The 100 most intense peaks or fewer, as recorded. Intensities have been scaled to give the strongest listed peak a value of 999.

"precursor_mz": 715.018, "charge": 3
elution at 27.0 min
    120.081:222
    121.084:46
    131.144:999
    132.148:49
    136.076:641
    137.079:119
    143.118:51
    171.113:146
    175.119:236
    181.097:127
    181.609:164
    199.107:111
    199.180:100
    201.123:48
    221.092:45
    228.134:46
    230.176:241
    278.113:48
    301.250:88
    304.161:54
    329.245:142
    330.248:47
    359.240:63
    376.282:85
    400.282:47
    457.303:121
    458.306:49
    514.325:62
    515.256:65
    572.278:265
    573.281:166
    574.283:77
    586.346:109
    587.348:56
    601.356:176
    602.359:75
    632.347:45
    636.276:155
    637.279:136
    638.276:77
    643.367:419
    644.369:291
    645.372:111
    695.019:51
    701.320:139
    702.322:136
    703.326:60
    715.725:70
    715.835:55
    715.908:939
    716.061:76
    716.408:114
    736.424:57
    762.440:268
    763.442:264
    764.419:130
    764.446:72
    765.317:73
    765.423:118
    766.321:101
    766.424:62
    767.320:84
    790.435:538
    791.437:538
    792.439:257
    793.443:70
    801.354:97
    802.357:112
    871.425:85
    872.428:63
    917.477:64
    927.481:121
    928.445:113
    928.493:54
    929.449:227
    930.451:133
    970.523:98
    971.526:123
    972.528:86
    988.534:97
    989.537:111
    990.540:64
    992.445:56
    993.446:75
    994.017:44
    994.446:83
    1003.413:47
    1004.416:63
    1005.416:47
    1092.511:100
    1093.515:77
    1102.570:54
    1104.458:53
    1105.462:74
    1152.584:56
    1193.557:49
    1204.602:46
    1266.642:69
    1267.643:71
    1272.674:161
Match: (tmt)-VQEGFPTYGGLEGGAM(ox)ER
Match probability: 99%
Mods: a TMT 6/10/11-plex tag on the N-terminus and oxidation on M16; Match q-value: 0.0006; Observed mass: 2142.032 Da
Fragment matches:
120.081	F immonium
121.084	F immonium M+1
131.144	reporter ion
132.148	reporter ion M+1
136.076	Y immonium
137.079	Y immonium M+1
175.119	y1
228.134	internal-GGL
278.113	internal-YGG
301.250	a1
304.161	y2
329.245	b1
330.248	b1 M+1
457.303	b2
458.306	b2 M+1
515.256	y5-CH4SO
572.278	y6-CH4SO
573.281	y6-CH4SO M+1
574.283	y6-CH4SO M+2
586.346	b3
587.348	b3 M+1
636.276	y6
643.367	b4
644.369	b4 M+1
645.372	b4 M+2
701.320	y7-CH4SO
762.440	a5
763.442	a5 M+1
764.446	a5 M+2
765.317	y7
790.435	b5
791.437	b5 M+1
792.439	b5 M+2
793.443	b5 M+3
871.425	y9-CH4SO
872.428	y9-CH4SO M+1
928.445	y10-CH4SO
970.523	b7-H2O
988.534	b7
989.537	b7 M+1
990.540	b7 M+2
992.445	y10

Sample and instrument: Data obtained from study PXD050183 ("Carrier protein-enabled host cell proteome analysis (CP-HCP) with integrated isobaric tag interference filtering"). The biological material was derived from Escherichia coli. The study tests how a high-abundance recombinant protein (BSA) interferes with quantification of E. coli host cell proteins in TMT-multiplexed carrier-proteome experiments. It compares MS2 and MS3 (SPS with real-time search) acquisition methods and introduces an interference detection channel to flag co-isolation and co-fragmentation. Sample conditions: strain: DH5-alpha; material: cell lysate digest; medium: LB broth. Enzyme: trypsin. The peptide ions were fragmented by HCD; the mass spectrometer was Orbitrap Fusion.